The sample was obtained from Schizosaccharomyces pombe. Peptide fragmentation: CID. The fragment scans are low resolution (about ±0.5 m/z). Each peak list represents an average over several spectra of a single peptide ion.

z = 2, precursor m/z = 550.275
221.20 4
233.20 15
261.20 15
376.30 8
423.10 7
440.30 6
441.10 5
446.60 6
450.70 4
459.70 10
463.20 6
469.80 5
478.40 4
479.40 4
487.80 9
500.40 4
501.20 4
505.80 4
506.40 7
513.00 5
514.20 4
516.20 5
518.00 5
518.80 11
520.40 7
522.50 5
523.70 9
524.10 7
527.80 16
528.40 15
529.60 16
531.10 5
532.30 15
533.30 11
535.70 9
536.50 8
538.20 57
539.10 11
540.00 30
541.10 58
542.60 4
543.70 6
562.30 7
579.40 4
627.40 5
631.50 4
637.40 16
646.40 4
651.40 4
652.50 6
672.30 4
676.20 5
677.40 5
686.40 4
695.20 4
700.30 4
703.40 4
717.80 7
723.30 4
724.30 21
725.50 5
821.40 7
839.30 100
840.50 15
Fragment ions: {"y7": 839.30, "parent-H2O^2+": 541.10, "y4": 538.20, "y6": 724.30, "y5": 637.40, "a2": 233.20, "b2": 261.20, "y4 isotope": 539.10, "b3": 376.30, "b5": 562.30, "y3": 423.10, "y7-H2O": 821.40, "b4": 463.20, "b6": 677.40}
Best match: LFDSVDTFR (very high)
Mods: none; Calculated monoisotopic mass: 1098.5346 Da; Cleavages seen: 5 of 8; Organism: Schizosaccharomyces pombe